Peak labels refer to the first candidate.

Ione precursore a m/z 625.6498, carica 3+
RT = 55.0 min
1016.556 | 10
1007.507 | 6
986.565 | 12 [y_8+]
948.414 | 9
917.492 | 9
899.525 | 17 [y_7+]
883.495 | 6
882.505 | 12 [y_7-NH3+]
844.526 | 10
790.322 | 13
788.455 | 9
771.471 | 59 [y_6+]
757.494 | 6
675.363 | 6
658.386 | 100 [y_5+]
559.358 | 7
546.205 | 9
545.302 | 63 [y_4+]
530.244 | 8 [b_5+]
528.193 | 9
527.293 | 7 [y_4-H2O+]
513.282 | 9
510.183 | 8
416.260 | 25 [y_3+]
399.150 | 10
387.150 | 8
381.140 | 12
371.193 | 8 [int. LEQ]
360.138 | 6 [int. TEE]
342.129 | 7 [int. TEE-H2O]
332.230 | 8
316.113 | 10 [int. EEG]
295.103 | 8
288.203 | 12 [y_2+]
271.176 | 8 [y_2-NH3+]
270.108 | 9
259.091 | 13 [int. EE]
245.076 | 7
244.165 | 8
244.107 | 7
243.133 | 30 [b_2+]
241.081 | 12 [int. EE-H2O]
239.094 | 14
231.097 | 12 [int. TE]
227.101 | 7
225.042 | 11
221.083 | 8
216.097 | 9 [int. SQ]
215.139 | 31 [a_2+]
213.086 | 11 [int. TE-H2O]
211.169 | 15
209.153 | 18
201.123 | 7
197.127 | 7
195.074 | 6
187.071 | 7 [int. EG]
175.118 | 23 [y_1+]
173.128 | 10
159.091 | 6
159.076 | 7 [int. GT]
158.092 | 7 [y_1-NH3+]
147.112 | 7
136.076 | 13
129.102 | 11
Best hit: LEEGTEETSQILEQLR
Confidence: confident, 99%
Molecular formula: C78H131N21O32 | Precursor mass error: +0.4 ppm | Bond coverage: 10 of 15 | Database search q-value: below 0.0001 | Species: Canis lupus | Observed mass: 1873.928 Da

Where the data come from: The sample under study is from Canis lupus familiaris. Sample conditions: strain: MDCK; material: cells; genotype: FLAG-tagged ASK1 stable expression with tetracycline-inducible Scrib shRNA; extract: biotin switch, anti-FLAG immunoprecipitation of ASK1, trypsin digest. Digestion: trypsin. The instrument used was Q Exactive.